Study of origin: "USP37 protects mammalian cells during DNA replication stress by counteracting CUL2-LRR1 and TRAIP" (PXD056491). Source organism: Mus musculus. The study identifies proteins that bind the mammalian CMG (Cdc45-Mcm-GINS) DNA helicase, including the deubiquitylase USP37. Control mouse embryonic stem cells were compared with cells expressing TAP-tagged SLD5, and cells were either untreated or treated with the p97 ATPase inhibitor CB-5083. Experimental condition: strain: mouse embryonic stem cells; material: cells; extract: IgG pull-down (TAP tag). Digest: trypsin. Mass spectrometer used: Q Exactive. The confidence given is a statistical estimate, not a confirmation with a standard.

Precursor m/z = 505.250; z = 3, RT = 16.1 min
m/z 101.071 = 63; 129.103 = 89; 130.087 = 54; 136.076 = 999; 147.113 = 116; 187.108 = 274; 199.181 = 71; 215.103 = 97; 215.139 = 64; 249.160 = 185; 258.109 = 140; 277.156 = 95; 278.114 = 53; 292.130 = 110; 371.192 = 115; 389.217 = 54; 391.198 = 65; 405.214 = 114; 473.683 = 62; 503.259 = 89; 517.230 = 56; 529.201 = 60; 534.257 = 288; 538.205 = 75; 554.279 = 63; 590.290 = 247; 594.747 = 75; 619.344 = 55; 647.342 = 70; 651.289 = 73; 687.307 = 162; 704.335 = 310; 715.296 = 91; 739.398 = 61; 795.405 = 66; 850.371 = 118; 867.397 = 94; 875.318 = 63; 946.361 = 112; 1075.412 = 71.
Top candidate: YLQEIYNSNNQK (90%)
Molecular formula: C66H100N18O23; Monoisotopic mass: 1512.7209 Da; Explained intensity: 71%; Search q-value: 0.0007; Protein match: Fibrinogen gamma chain (Fgg, Q8VCM7); Residues: 134-145; Protein's organism: Mus musculus; Stretches of unproven order: Y1-L2, N10-Q11
What each peak is: Y immonium 136.08 | y6 704.34 | b4 534.26 | y5 590.29 | a2 249.16 | y6-NH3 687.31 | int. QE 258.11 | y7-NH3 850.37 | y1 147.11 | int. LQE 371.19 | b3 405.21 | b2 277.16 | y7 867.40 | y4 503.26 | y1-H2O 129.10 | b5 647.34 | int. IYN 391.20 | Q immonium 101.07 | b4-NH3 517.23 | a5 619.34 | y1-NH3 130.09 | y3 389.22 | int. YN 278.11